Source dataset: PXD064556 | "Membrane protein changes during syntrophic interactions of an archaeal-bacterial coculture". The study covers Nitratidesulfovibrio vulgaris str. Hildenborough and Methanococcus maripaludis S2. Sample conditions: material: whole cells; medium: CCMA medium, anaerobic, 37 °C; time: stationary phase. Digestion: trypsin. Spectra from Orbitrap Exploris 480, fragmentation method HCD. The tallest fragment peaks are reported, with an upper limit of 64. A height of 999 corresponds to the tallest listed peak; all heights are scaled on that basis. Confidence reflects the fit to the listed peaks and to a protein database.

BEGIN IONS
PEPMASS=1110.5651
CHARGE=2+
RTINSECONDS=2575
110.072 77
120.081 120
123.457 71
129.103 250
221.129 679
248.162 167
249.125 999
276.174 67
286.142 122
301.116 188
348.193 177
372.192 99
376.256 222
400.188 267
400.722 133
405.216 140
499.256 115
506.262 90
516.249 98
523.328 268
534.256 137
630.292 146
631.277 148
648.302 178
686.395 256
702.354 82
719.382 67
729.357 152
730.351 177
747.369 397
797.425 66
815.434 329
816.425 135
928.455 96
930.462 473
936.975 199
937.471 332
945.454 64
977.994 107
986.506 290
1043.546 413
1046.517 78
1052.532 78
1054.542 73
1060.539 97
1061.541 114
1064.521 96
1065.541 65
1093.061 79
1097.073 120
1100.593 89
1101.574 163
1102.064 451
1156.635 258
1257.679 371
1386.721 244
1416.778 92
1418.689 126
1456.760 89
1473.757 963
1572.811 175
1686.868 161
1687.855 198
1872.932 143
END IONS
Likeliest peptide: TFVGENVSETLIDEYFKTK
P(correct): 99%
Chemical formula: C101H154N22O34; Precursor error: +7.1 ppm; Backbone bonds with an ion: 16 of 18; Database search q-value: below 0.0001; From protein: Small ribosomal subunit protein uS3 (rps3, Q6LXE7); Observed mass: 2219.116 Da; Order taken from the database: T1-F2, T18-K19
Identified fragments:
120.081	immonium F
129.103	y1-H2O+
221.129	a2+
248.162	y2+
249.125	b2+
276.174	internal FK
286.142	internal VGE
301.116	internal GEN
348.193	b3+
376.256	y3+
400.188	internal VGEN
405.216	b4+
506.262	a5+
516.249	b5-H2O+
523.328	y4+
534.256	b5+
630.292	b6-H2O+
631.277	b6-NH3+
648.302	b6+
686.395	y5+
729.357	b7-H2O+
730.351	b7-NH3+
747.369	b7+
797.425	y6-H2O+
815.434	y6+
928.455	y16-NH3++
930.462	y7+
936.975	y16++
937.471	y16++ iso1
986.506	y17++
1043.546	y8+
1156.635	y9+
1257.679	y10+
1386.721	y11+
1473.757	y12+
1572.811	y13+
1686.868	y14+
1872.932	y16+